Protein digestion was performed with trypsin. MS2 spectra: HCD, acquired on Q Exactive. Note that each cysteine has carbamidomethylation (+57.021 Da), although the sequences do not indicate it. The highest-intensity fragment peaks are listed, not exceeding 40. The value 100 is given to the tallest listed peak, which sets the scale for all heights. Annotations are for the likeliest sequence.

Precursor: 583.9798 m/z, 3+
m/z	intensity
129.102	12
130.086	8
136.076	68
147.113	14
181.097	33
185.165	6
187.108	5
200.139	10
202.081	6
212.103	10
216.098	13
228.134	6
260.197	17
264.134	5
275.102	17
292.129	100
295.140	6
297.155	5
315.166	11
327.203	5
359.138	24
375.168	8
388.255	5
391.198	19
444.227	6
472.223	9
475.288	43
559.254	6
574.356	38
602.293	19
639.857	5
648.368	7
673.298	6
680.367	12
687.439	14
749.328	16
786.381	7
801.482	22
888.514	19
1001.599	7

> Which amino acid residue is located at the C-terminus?
Lysine (K)

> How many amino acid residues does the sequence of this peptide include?
Length: 16 residues.

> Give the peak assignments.
y1 at 147.11 | y2 at 260.20 | y3 at 388.26 | y4 at 475.29 | y5 at 574.36 | y6 at 687.44 | y7 at 801.48 | y8 at 888.51 | y9 at 1001.60 | y13++ at 680.37 | b2 at 292.13 | b3 at 391.20 | b6 at 602.29 | b7 at 749.33 | y1-H2O at 129.10 | y1-NH3 at 130.09 | y13-CH4SO++ at 648.37 | b2-NH3 at 275.10 | a2 at 264.13 | internal-VS at 187.11 | internal-QV-CO at 200.14 | internal-SN at 202.08 | internal-PGG at 212.10 | internal-SQ at 216.10 | internal-QV at 228.13 | internal-LSN-H2O at 297.16 | internal-LSN at 315.17 | internal-NLV at 327.20 | internal-PGGM[Oxidation] at 359.14 | internal-GGM[Oxidation]L at 375.17 | internal-PGGM[Oxidation]L at 472.22 | internal-PGGM[Oxidation]LS at 559.25 | Y immonium at 136.08

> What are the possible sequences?
  YQVPGGM[Oxidation]LSNLVSQLK: 99%

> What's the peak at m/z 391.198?
Peak m/z 391.198 -> b3: the first 3 residues (YQV), charge 1+.

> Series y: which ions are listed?
y1, y2, y3, y4, y5, y6, y7, y8, y9 and y13.

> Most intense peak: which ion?
Peak m/z 292.129 -> b2: the first 2 residues (YQ), charge 1+.